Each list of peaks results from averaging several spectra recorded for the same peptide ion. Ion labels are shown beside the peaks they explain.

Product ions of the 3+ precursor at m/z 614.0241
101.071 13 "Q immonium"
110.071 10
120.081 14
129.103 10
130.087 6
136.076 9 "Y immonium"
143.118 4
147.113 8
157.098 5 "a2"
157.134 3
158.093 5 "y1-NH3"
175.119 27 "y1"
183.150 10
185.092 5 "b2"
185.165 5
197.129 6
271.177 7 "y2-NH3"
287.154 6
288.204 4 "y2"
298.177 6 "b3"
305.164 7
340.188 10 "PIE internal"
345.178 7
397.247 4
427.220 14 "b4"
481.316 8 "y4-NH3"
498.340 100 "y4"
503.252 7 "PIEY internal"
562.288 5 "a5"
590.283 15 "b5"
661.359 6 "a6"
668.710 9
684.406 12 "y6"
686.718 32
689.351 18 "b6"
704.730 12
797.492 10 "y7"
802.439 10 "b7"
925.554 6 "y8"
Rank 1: SPIEYVLIQLADPLLR [0.99]
Mods: none
Formula: C86H142N20O24
From protein: Uncharacterized protein YggT (yggT, P64564)
Position in protein: 124-139
Taxon: Escherichia coli
Order not fixed by the main ion series: S1-P2, A11-D12, P13-L14

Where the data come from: The origin of the sample is Escherichia coli. The peptide ions were fragmented by HCD.